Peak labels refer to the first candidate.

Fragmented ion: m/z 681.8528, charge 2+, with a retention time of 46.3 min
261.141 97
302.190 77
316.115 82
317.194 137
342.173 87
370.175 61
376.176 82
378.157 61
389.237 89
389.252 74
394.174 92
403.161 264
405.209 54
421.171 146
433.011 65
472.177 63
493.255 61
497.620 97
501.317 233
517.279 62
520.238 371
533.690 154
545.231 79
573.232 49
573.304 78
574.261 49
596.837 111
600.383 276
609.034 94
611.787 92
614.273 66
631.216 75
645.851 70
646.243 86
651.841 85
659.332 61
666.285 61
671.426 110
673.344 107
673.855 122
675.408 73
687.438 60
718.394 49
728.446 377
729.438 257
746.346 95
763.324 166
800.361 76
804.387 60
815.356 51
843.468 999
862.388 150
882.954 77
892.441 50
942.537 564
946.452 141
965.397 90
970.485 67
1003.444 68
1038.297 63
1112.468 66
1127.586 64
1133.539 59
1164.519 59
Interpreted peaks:
- y3, 317.194
- y5, 501.317
- y6, 600.383
- y7, 671.426
- y8, 728.446
- y9, 843.468
- y10, 942.537
- b4, 421.171
- b5, 520.238
- b8, 763.324
- b9, 862.388
- b4-18, 403.161
- p-17^2+, 673.344
Sequence: GDTFVDGAVIAAAR (firm, 99%)
PTMs: none; Formula: C59H95N17O20; Mass error: -2.1 ppm; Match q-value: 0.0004; Neutral mass: 1361.691 Da; Order not shown by the fragments: G1-F4, I10-A11, A12-R14

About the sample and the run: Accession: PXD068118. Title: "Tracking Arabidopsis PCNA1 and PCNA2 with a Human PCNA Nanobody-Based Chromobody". In terms of species, the sample is from Arabidopsis thaliana. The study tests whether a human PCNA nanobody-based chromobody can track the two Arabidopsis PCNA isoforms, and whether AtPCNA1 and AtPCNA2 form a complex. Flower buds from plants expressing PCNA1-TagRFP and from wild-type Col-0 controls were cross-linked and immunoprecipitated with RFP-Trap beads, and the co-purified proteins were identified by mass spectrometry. Conditions of this sample: material: flower buds; genotype: pPCNA1-PCNA1-TagRFP expressing; treatment: pull-down with RFP-Trap; extract: formaldehyde cross-linked RFP-Trap immunoprecipitate. Enzymatic digestion was performed using trypsin. These spectra were measured on timsTOF Pro 2.